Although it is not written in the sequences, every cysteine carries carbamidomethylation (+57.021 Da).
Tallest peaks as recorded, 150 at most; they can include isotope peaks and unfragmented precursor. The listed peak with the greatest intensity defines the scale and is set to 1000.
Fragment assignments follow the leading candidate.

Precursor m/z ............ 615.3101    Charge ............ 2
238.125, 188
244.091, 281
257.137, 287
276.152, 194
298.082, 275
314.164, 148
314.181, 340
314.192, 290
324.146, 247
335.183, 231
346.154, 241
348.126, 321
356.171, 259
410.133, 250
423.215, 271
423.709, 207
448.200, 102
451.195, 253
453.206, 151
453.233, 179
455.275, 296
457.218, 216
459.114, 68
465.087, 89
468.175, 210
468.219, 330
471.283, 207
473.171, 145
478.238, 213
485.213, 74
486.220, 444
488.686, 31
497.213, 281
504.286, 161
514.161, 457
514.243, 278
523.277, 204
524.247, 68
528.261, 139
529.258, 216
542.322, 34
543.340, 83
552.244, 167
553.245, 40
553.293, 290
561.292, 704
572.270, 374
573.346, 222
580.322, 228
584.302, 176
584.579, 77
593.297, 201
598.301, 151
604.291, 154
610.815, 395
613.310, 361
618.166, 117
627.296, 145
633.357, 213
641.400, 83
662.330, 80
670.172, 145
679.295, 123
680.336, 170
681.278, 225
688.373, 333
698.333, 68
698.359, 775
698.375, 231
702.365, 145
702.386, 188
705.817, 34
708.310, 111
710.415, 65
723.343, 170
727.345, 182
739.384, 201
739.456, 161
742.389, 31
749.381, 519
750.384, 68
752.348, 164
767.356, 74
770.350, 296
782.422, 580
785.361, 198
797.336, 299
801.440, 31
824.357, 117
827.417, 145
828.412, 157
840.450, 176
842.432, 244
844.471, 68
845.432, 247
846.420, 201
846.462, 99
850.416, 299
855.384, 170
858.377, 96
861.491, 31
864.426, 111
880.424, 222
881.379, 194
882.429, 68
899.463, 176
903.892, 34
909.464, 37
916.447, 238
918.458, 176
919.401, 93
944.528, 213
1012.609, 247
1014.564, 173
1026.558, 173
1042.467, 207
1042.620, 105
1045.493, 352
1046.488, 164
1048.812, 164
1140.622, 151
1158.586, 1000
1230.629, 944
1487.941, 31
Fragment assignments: y(2) 276.152 | internal AFH 356.171 | y(7)++ 423.215 | y(4) 448.200 | internal EAFH 485.213 | y(9)-H2O++ 514.243 | y(5) 561.292 | y(6)-H2O 680.336 | y(6) 698.359 | b(7) 782.422 | y(7)-H2O 827.417 | y(7) 845.432 | y(8) 916.447 | y(9) 1045.493 | y(9) M+1 1046.488 | y(10) 1158.586
Peptide call: ALEAFHLDGEK
Chance of being right: 0.99
Error: -2.6 ppm
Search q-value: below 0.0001
From protein: Serine hydroxymethyltransferase, mitochondrial (shm2, Q10104)
Protein positions: 108-118
Observed mass: 1228.606 Da

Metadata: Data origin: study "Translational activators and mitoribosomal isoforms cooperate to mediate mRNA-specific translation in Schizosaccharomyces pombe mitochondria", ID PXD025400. This sample is of Schizosaccharomyces pombe 927 origin. Recorded for this sample: material: mitochondria; extract: anti-cMyc immunoprecipitate. Peptides were generated by digestion with trypsin. The experiment used timsTOF Pro as its mass spectrometer.